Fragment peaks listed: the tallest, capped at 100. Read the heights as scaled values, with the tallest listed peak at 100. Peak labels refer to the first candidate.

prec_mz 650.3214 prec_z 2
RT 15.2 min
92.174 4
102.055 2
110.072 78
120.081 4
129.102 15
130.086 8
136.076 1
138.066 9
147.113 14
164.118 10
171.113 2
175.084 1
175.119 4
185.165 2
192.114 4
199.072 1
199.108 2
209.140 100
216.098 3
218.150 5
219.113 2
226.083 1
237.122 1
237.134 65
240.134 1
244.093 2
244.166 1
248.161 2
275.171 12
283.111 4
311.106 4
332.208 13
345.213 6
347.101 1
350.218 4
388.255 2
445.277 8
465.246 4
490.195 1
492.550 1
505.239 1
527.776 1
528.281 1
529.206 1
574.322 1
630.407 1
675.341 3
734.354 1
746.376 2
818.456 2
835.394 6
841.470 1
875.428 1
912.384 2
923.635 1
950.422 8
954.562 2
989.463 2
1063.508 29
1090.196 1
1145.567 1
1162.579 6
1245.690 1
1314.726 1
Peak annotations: 209.140 a2; 110.072 H immonium; 237.134 b2; 1063.508 y10; 129.102 y1-H2O; 147.113 y1; 332.208 b3-H2O; 275.171 y3; 445.277 y5; 130.086 y1-NH3; 950.422 y9; 835.394 y8; 1162.579 y11; 218.150 y2; 350.218 b3; 465.246 b4; 388.255 y4; 171.113 internal-GL; 912.384 b8; 102.055 E immonium; 734.354 y7; 574.322 y6; 490.195 internal-IDTC[Carbamidomethyl]; 347.101 internal-C[Carbamidomethyl]EG
Proposed peptides: {"HVIDTC[Carbamidomethyl]EGLGAK": 0.99}
Mods: carbamidomethylation on C6
Formula: C54H90N16O19S
Calculated mass: 1298.6289 Da
Error: -0.5 ppm
Matched intensity: 80%
Bond coverage: 11 of 11
Protein match: Bifunctional protein GlmU (glmU, B6EHG2)
Organism: Aliivibrio salmonicida
Precursor neutral mass: 1298.628 Da
Stretches of unproven order: none
Probable co-eluting peptide: M[Oxidation]YNEAGITNDR, charge 2, m/z 650.28; its peaks: 175.119 y1; 311.106 b2; 505.239 y4; 675.341 y6; 746.376 y7; 989.463 y9

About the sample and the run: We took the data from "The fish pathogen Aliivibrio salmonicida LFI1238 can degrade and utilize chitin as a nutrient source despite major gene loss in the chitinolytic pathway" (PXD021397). Species of origin: Aliivibrio salmonicida LFI1238. Experimental condition: strain: LFI1238; medium: minimal medium with 1% beta-chitin as sole carbon source; time: mid-exponential phase. The enzyme used for digestion was trypsin. Acquired on Q Exactive with HCD.